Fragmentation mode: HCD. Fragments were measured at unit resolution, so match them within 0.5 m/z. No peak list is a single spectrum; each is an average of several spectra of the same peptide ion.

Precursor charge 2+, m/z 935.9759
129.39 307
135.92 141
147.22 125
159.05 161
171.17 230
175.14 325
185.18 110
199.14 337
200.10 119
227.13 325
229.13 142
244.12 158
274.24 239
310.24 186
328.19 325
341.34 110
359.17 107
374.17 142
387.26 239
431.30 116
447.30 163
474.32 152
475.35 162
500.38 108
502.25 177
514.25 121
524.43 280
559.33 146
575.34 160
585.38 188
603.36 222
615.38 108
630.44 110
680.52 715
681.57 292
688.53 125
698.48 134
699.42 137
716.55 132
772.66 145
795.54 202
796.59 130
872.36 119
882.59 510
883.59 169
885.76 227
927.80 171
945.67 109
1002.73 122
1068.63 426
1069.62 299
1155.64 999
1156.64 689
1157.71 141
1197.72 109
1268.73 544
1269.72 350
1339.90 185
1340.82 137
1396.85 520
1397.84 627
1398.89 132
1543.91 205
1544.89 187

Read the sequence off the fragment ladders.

The precursor at m/z 935.9759, charge 2+, has a neutral mass of 1869.937 Da.

Series: y; read from: C-terminus; start: water plus a proton (19.018):
y1 175.14: +156.12 = R
y2 274.24: +99.10 = V
y3 387.26: +113.02 = L/I
y4 524.43: +137.17 = H
y ion 680.52: +156.09 = tentatively R, or G + V, order unknown
y ion 795.54: +115.02 = D
y ion 882.59: +87.05 = S
y ion 1068.63: +186.04 = W
y ion 1155.64: +87.01 = S
y ion 1268.73: +113.09 = L/I
y ion 1339.90: +71.17 = A
y ion 1396.85: +56.95 = G
y ion 1543.91: +147.06 = F
Subtract the last y ion from the whole peptide (MH+): 327.03 = a gap that this step does not resolve

b ladder from the N-terminus, baseline proton = 1.007:
b2 199.14: +198.13 = tentatively P + T, or V + V, order unknown
b3 328.19: +129.05 = E
b4 475.35: +147.16 = F
b ion 603.36: +128.01 = tentatively K/Q, or A + G, order unknown
b ion 716.55: +113.19 = L/I

Partial sequence: <gap 198.13>EFGALSWSD<gap 156.09>HLVR. Leu and Ile weigh the same, so both are written L.

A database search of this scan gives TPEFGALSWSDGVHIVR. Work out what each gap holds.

TP weighs 198.100, for the gap of 198.13.
GV weighs 156.090, for the gap of 156.09.
Peptide mass: 1869.937 Da (calculated).

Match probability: 0.99
Matched peaks:
* 175.14 = y1
* 274.24 = y2
* 387.26 = y3
* 524.43 = y4
* 680.52 = y6
* 795.54 = y7
* 882.59 = y8
* 1068.63 = y9
* 1155.64 = y10
* 1268.73 = y11
* 1339.90 = y12
* 1396.85 = y13
* 1543.91 = y14
* 772.66 = y14++
* 885.76 = y16++
* 199.14 = b2
* 328.19 = b3
* 475.35 = b4
* 603.36 = b6
* 716.55 = b7
* 310.24 = b3-H2O
* 514.25 = b5-H2O
* 585.38 = b6-H2O
* 698.48 = b7-H2O
* 171.17 = a2
* 447.30 = a4
* 575.34 = a6
* 688.53 = a7
* 159.05 = imm W
* 681.57 = y6 13C
* 796.59 = y7 13C
* 883.59 = y8 13C
* 1069.62 = y9 13C
* 1156.64 = y10 13C
* 1269.72 = y11 13C
* 1340.82 = y12 13C
* 1544.89 = y14 13C